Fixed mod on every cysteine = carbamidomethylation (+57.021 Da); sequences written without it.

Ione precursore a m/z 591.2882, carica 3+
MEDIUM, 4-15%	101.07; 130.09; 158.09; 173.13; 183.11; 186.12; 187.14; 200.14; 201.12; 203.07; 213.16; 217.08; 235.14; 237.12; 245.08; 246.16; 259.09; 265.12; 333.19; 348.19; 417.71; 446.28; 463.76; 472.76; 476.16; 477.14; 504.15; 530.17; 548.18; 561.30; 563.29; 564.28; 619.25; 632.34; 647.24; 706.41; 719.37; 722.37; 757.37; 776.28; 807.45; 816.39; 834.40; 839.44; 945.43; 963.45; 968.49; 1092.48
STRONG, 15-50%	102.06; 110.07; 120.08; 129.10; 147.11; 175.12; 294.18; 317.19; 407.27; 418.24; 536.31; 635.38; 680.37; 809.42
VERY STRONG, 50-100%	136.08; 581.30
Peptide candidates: {"FGKLDASDEEVYTAAR": 0.99}
Modified residues: none | Chemical formula: C77H118N20O28 | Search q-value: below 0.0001 | Measured neutral mass: 1770.843 Da | Stretches of unproven order: F1-K3
Ions assigned: 175.12 [y1]; 246.16 [y2]; 317.19 [y3]; 418.24 [y4]; 581.30 [y5]; 680.37 [y6]; 809.42 [y7]; 333.19 [b3]; 446.28 [b4]; 561.30 [b5]; 632.34 [b6]; 719.37 [b7]; 834.40 [b8]; 417.71 [b8²⁺]; 963.45 [b9]; 1092.48 [b10]; 158.09 [y1-NH3]; 563.29 [y5-H2O]; 564.28 [y5-NH3]; 816.39 [b8-H2O]; 945.43 [b9-H2O]; 186.12 [internal GK]; 203.07 [internal SD]; 217.08 [internal DE-CO]; 237.12 [internal YT-CO]; 245.08 [internal DE]; 259.09 [internal EE]; 265.12 [internal YT]; 102.06 [immonium E]; 120.08 [immonium F]; 136.08 [immonium Y]

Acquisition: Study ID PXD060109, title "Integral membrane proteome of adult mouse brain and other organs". Biological source: Mus musculus. Conditions of this sample: genotype: wild type; material: intestine; extract: integral membrane fraction (carbonate-extracted); time: adult. The digesting enzyme was trypsin.